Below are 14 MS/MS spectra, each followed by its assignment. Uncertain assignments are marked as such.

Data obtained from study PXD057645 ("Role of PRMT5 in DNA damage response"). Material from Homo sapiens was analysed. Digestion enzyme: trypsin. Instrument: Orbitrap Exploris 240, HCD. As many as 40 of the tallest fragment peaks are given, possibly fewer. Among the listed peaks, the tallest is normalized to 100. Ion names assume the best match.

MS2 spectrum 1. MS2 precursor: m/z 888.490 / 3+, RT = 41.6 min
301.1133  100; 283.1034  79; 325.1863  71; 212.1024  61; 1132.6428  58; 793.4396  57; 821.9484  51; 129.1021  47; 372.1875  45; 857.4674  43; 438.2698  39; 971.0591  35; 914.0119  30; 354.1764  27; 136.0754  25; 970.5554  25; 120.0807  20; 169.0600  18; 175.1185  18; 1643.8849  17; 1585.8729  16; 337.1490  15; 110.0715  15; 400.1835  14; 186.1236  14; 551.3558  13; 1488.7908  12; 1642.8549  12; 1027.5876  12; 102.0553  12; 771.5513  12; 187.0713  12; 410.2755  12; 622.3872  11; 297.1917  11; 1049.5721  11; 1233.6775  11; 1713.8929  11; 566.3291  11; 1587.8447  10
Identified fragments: 175.12 y1+ +R, 1585.87 y15+, 793.44 y15++, 821.95 y16++ +G, 857.47 y17++ +A, 914.01 y18++ +I, 970.56 y19++ +I, 1132.64 y22++ +PNI, 187.07 b2+ +EG, 301.11 b3+ +N, 400.18 b4+ +V, 169.06 b2-H2O+, 283.10 b3-H2O+, 102.06 a1+, 372.19 a4+, 186.12 int. GK, 212.10 int. PN, 325.19 int. PNI, 438.27 int. PNII, 551.36 int. PNIII, 622.39 int. PNIIIA, 971.06 y19++ 13C
ID: EGNVPNIIIAGPPGTGKTTSILC[Propionamide]LAR
Estimated probability: 30%
Next best: none found

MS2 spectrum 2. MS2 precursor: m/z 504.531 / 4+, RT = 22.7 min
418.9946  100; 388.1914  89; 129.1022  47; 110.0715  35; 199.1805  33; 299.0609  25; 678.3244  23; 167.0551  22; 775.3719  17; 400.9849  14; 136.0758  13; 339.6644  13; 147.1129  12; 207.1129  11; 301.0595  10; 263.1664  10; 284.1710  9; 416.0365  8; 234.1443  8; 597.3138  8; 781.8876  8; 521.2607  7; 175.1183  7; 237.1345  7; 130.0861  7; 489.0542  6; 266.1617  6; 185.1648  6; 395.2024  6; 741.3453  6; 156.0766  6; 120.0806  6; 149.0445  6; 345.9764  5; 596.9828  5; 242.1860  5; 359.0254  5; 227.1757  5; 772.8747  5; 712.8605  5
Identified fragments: 147.11 y1+ +K, 284.17 y2+ +H, 207.11 y3++ +E, 741.35 y6+ +NN[Deamidated]V, 712.86 y12++, 521.26 y13+++ +H, 596.98 y15+++ +KV, 227.18 b2+ +LI, 129.10 y1-H2O+, 130.09 y1-NH3+, 266.16 y2-H2O+, 395.20 y3-H2O+, 772.87 y13-NH3++, 199.18 a2+, 110.07 immonium H, 597.31 y15+++ 13C
ID: LIKVHLDKAQQNN[Deamidated]VEHK
Estimated probability: 40%
Next best: LIKVHLDKAQQN[Deamidated]NVEHK (40%)

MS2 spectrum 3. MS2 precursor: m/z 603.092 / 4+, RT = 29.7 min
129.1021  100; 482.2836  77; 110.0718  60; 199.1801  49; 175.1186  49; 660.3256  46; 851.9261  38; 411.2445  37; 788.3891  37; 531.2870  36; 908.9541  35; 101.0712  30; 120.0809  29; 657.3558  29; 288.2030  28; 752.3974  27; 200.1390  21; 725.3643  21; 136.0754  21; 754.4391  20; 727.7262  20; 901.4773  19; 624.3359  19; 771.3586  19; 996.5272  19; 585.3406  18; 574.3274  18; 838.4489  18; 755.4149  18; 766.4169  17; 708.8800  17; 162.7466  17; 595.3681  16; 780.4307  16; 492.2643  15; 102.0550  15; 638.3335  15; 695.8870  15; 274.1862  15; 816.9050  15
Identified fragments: 175.12 y1+ +R, 288.20 y2+ +I, 531.29 y4+ +NE, 660.33 y5+ +E, 788.39 y6+ +Q, 901.48 y7+ +L, 727.73 y19+++, 771.36 y6-NH3+, 482.28 b9-NH3++, 199.18 a2+, 101.07 immonium Q, 102.06 immonium E
ID: LLEVRGSKPGKNVQLQENEIR picked at isotope +2
Estimated probability: 85%
Next best: none found
Chemical formula: C103H179N33O33

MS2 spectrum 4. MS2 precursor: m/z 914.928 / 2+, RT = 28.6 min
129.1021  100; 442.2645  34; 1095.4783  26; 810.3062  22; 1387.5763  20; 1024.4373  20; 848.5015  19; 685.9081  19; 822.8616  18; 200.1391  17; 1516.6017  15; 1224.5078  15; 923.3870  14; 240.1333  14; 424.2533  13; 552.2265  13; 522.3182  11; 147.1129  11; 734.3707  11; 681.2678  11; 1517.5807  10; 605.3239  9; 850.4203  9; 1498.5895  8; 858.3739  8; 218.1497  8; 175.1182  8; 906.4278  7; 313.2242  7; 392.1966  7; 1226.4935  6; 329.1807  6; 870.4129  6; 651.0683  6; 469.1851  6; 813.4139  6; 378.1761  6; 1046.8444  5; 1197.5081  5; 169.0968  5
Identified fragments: 147.11 y1+ +K, 218.15 y2+ +A, 392.20 y3+ +C[Propionamide], 552.23 y4+ +C[Carbamidomethyl], 681.27 y5+ +E, 810.31 y6+ +E, 923.39 y7+ +L, 1024.44 y8+ +T, 1095.48 y9+ +A, 1224.51 y10+ +E, 1387.58 y11+ +Y, 1516.60 y12+ +E, 822.86 y13++ +K, 858.37 y14++ +A, 313.22 b3+ +LAK, 442.26 b4+ +E, 605.32 b5+ +Y, 734.37 b6+ +E, 129.10 y1-H2O+, 200.14 y2-H2O+, 1498.59 y12-H2O+, 424.25 b4-H2O+, 906.43 precursor-NH3++, 329.18 int. AKE
ID: LAKEYEATLEEC[Carbamidomethyl]C[Propionamide]AK
Estimated probability: 90%
Next best: none found
Chemical formula: C77H125N19O28S2

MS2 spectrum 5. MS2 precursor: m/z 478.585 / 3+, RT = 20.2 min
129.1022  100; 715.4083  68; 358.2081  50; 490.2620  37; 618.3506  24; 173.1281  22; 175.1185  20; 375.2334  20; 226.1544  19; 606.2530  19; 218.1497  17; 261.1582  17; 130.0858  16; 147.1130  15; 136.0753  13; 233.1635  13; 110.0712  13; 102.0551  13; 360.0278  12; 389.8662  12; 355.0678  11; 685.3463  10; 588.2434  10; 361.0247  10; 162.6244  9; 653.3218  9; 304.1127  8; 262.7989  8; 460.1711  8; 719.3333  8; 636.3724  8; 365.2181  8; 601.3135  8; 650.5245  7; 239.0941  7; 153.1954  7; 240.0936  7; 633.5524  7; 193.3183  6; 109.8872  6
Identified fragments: 175.12 y1+ +R, 375.23 y3+ +SL, 490.26 y4+ +D, 618.35 y5+ +K, 715.41 y6+ +P, 358.21 y6++, 653.32 y11++, 606.25 b5+, 719.33 b6+ +I, 588.24 b5-H2O+
ID: KC[Carbamidomethyl]SE[Methyl]SIPKDSLR
Estimated probability: 85%
Next best: none found
Chemical formula: C59H104N18O21S

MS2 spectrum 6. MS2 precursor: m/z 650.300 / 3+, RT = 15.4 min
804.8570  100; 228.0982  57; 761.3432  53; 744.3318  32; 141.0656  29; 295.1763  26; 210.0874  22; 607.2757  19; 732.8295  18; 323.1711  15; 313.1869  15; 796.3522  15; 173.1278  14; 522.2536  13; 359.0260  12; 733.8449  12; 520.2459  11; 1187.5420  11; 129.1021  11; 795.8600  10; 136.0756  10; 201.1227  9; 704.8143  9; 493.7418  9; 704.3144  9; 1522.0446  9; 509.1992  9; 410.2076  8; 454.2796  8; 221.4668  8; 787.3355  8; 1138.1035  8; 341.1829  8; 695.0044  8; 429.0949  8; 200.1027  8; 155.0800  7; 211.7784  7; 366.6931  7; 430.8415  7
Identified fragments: 520.25 y6+, 607.28 y7+ +S, 744.33 y8+ +H, 493.74 y11++ +GGK, 522.25 y12++ +G, 1187.54 y14+ +GS, 704.31 y16++ +GY, 732.83 y17++ +G, 761.34 y18++ +G, 804.86 y19++ +S, 141.07 b2+ +[Delta:H(2)C(2)]-GG, 228.10 b3+ +S, 341.18 b4+ +I, 795.86 y19-H2O++, 796.35 y19-NH3++, 210.09 b3-H2O+, 323.17 b4-H2O+, 410.21 b5-H2O+, 200.10 a3+, 313.19 a4+, 173.13 int. SI-CO, 201.12 int. SI, 136.08 immonium Y, 704.81 y16++ 13C
ID: [Delta:H(2)C(2)]-GGSISGGGYGSGGGKHSSGGGSR
Estimated probability: 85%
Next best: none found

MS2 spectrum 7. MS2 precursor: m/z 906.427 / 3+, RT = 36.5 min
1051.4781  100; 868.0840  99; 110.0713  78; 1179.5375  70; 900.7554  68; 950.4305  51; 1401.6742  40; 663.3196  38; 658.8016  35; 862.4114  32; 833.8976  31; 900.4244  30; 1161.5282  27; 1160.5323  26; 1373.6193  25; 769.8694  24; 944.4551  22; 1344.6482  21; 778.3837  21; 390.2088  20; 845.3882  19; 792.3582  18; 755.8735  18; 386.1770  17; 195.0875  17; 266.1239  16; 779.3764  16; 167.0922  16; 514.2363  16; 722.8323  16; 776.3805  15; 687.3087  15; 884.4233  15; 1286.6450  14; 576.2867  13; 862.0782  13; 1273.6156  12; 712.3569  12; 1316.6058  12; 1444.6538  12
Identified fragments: 390.21 y4+, 576.29 y5+ +W, 663.32 y6+ +S, 792.36 y7+ +E, 950.43 y9+ +SA, 1051.48 y10+ +T, 1179.54 y11+ +Q, 1316.61 y12+ +H, 658.80 y12++, 1373.62 y13+ +G, 687.31 y13++, 1444.65 y14+ +A, 722.83 y14++, 779.38 y15++ +L, 868.08 y24+++, 386.18 b3+ +N[Deamidated]NR, 514.24 b4+ +Q, 845.39 b7+ +PYA, 944.46 b8+ +V, 1160.53 b10+ +SE, 1273.62 b11+ +L, 1344.65 b12+ +A, 1401.67 b13+ +G, 769.87 b14++ +H, 833.90 b15++ +Q, 884.42 b16++ +T, 1161.53 y11-H2O+, 900.42 precursor-H2O+++, 900.76 precursor-NH3+++, 167.09 int. GH-CO, 195.09 int. GH, 266.12 int. HQ, 110.07 immonium H
ID: N[Deamidated]NRQPYAVSELAGHQTSAESWGTGR
Estimated probability: 60%
Next best: NN[Deamidated]RQPYAVSELAGHQTSAESWGTGR (35%)

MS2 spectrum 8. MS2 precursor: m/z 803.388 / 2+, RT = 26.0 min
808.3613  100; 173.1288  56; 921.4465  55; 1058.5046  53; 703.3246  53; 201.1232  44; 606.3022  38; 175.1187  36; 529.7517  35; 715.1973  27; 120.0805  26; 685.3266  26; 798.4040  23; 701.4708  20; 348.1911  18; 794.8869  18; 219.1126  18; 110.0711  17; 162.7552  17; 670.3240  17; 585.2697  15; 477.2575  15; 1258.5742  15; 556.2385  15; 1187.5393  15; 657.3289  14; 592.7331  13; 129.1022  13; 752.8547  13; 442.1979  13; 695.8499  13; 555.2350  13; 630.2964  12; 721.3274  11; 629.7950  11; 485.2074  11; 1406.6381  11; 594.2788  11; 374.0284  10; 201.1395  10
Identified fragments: 175.12 y1+ +R, 477.26 y3+ +C[Carbamidomethyl]K[Methyl], 606.30 y4+ +E, 721.33 y5+ +D, 808.36 y6+ +S, 921.45 y7+ +I, 1058.50 y8+ +H, 529.75 y8++, 1187.54 y9+ +E, 594.28 y9++, 1258.57 y10+ +A, 629.80 y10++, 703.32 y11++ +F, 752.85 y12++ +V, 201.12 b2+ +TV, 348.19 b3+ +F, 685.33 b6+ +AEH, 798.40 b7+ +I, 585.27 y9-H2O++, 173.13 a2+, 657.33 a6+, 794.89 precursor-NH3++, 219.11 int. FA, 110.07 immonium H, 120.08 immonium F, 630.30 y10++ 13C
ID: TVFAEHISDEC[Carbamidomethyl]K[Methyl]R
Estimated probability: 80%
Next best: TVFAEHISDE[Methyl]C[Carbamidomethyl]KR (10%)

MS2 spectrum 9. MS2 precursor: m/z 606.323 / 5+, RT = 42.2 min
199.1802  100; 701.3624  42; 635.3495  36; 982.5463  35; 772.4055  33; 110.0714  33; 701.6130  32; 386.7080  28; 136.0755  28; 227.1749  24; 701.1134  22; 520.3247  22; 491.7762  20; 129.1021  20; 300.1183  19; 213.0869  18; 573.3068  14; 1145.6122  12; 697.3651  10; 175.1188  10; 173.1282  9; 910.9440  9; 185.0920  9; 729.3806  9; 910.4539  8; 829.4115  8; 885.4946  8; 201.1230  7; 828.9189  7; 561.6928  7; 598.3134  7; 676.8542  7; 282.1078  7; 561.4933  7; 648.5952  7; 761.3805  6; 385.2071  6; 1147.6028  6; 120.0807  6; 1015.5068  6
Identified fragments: 175.12 y1+ +R, 520.32 y4+ +VFV, 635.35 y5+ +D, 772.41 y6+ +H, 386.71 y6++, 885.49 y7+ +L, 982.55 y8+ +P, 491.78 y8++, 1145.61 y9+ +Y, 573.31 y9++, 227.17 b2+ +LI, 199.18 a2+, 173.13 int. SI-CO, 185.09 int. PD-CO, 201.12 int. SI, 213.09 int. PD, 282.11 int. PDS-H2O, 300.12 int. PDS, 110.07 immonium H, 120.08 immonium F, 136.08 immonium Y
ID: LIPDSIGKDIEKAC[Propionamide]QSIYPLHDVFVR
Estimated probability: 30%
Next best: none found

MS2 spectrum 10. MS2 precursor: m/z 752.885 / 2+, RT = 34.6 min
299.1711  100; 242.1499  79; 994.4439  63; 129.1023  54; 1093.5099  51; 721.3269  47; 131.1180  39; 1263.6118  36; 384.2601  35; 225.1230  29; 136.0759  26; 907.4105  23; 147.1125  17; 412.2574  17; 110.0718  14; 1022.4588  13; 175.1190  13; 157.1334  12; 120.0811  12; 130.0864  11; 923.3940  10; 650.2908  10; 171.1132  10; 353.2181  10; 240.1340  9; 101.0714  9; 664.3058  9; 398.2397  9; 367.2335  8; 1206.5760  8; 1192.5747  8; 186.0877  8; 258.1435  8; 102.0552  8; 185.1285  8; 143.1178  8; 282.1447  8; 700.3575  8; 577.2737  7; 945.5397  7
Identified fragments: 147.11 y1+ +K, 577.27 y5+, 664.31 y6+ +S, 721.33 y7+ +G, 907.41 y8+ +W, 994.44 y9+ +S, 1093.51 y10+ +V, 1206.58 y11+ +I, 1263.61 y12+ +G, 242.15 b2+ +LQ, 299.17 b3+ +G, 412.26 b4+ +I, 129.10 y1-H2O+, 130.09 y1-NH3+, 258.14 y2-NH3+, 225.12 b2-NH3+, 282.14 b3-NH3+, 384.26 a4+, 143.12 int. GI-CO, 171.11 int. GI, 186.09 int. QG, 398.24 int. QGIV, 101.07 immonium Q
ID: LQGIVSWGSGC[Propionamide]AQK
Estimated probability: 70%
Next best: none found

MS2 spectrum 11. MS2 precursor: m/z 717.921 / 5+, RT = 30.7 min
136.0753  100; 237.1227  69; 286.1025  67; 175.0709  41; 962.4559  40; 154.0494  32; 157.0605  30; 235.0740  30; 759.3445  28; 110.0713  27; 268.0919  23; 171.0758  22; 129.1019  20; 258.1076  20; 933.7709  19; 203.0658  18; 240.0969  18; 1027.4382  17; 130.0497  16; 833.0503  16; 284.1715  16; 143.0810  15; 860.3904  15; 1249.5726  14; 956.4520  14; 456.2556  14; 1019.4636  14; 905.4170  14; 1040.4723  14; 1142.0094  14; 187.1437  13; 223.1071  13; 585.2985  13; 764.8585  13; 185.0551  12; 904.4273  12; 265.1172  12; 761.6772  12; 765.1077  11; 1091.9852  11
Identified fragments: 284.17 y2+ +HK, 456.26 y4+ +AT, 585.30 y5+ +E, 759.34 y6+ +C[Propionamide], 860.39 y7+ +T, 1027.44 y16++, 1142.01 y18++ +TK, 761.68 y18+++, 833.05 y20+++ +TL, 904.43 y22+++ +TL, 962.46 y24+++ +SS, 1040.47 y26+++ +SM[Oxidation], 203.07 b2+ +DS, 129.10 y1-H2O+, 185.06 b2-H2O+, 286.10 b3-H2O+, 175.07 a2+, 235.07 int. SM[Oxidation], 237.12 int. TY-CO, 265.12 int. TY, 110.07 immonium H, 136.08 immonium Y
ID: DSTYSM[Oxidation]SSTLTLTKDEYERHNSYTC[Propionamide]EATHK
Estimated probability: 40%
Next best: none found

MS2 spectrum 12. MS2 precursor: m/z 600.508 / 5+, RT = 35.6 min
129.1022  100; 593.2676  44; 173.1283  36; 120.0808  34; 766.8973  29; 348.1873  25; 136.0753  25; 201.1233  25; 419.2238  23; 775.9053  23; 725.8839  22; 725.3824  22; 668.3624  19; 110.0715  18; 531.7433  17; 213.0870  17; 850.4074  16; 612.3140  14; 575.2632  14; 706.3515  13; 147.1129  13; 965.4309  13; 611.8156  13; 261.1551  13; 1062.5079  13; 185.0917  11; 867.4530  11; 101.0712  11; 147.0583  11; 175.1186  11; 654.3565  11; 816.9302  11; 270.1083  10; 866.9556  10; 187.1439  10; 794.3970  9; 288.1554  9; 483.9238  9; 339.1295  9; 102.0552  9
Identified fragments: 147.11 y1+ +K, 261.16 y3+ +GG, 348.19 y4+ +S, 419.22 y5+ +A, 593.27 y6+ +C[Propionamide], 706.35 y7+ +L, 850.41 y9+ +GS, 965.43 y10+ +D, 531.74 y11++ +P, 575.26 y12++ +S, 611.82 b11++, 668.36 b12++ +L, 725.38 b13++ +N, 483.92 b13+++, 775.91 b14++ +T, 129.10 y1-H2O+, 766.90 b14-H2O++, 816.93 b15-NH3++, 866.96 b16-H2O++, 867.45 b16-NH3++, 173.13 int. TV-CO, 185.09 int. SP, 201.12 int. TV, 213.09 int. PD, 270.11 int. PDG, 288.16 int. TVS, 110.07 immonium H, 136.08 immonium Y, 612.31 b11++ 13C, 725.88 b13++ 13C
ID: LKTNHIGHTGYLNTVTVSPDGSLC[Propionamide]ASGGK
Estimated probability: 90%
Next best: none found
Chemical formula: C128H208N38O43S

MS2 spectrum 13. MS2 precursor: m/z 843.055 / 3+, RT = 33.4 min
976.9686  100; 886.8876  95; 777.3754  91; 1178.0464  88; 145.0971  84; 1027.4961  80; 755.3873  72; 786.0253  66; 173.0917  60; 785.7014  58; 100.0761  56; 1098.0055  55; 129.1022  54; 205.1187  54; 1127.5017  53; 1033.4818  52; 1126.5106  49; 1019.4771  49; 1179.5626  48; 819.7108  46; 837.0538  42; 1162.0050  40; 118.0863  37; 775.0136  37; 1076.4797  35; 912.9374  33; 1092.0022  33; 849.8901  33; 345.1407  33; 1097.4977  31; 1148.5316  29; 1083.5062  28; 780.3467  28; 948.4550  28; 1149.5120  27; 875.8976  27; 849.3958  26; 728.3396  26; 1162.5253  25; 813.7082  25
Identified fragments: 118.09 y1+ +V, 205.12 y2+ +S, 755.39 y7+, 1126.51 y10+ +GYE[Cation:Na], 912.94 y16++, 948.46 y17++ +A, 976.97 y18++ +G, 1027.50 y19++ +T, 1092.00 y20++ +E, 1149.51 y21++ +D, 1178.05 y22++ +G, 173.09 b2+ +AT, 345.14 b4+ +GD, 886.89 b17++, 1033.48 b20++ +PPV, 1097.50 b21++ +Q, 1162.01 b22++ +E, 100.08 y1-H2O+, 1083.51 y20-NH3++, 145.10 a2+, 837.05 precursor-H2O+++, 1098.01 b21++ 13C
ID: ATGDETGAKVERADGYEPPVQESV with a sodium ion in place of a proton (+21.982 Da) (unlocalised)
Estimated probability: 90%
Next best: none found

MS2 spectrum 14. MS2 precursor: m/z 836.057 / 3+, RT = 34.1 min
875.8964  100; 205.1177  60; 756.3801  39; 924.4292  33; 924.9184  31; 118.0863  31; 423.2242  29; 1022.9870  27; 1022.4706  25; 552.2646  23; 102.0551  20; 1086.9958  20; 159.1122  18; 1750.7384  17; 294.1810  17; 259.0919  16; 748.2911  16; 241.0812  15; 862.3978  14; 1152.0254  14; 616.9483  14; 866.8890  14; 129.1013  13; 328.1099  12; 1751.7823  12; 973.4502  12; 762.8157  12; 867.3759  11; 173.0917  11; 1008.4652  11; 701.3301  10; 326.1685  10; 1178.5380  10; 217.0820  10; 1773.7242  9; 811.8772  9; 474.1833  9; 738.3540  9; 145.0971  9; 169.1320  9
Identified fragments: 118.09 y1+ +V, 205.12 y2+ +S, 756.38 y7+, 173.09 b2+ +AT, 474.18 b5+ +GDE, 701.33 b14++, 875.90 b17++ +GYE, 924.43 b18++ +P, 1022.47 b20++ +PV, 1087.00 b21++ +Q[Deamidated], 738.35 y7-H2O+, 1008.47 y19-NH3++, 866.89 b17-H2O++, 867.38 b17-NH3++, 145.10 a2+, 217.08 int. ES, 241.08 int. Q[Deamidated]E-H2O, 259.09 int. Q[Deamidated]E, 294.18 int. PPV, 326.17 int. PVQ[Deamidated], 423.22 int. EPPV, 552.26 int. PPVQ[Deamidated]E, 102.06 immonium E
ID: ATGDETGAKVERADGYEPPVQ[Deamidated]ESV
Estimated probability: 35%
Next best: none found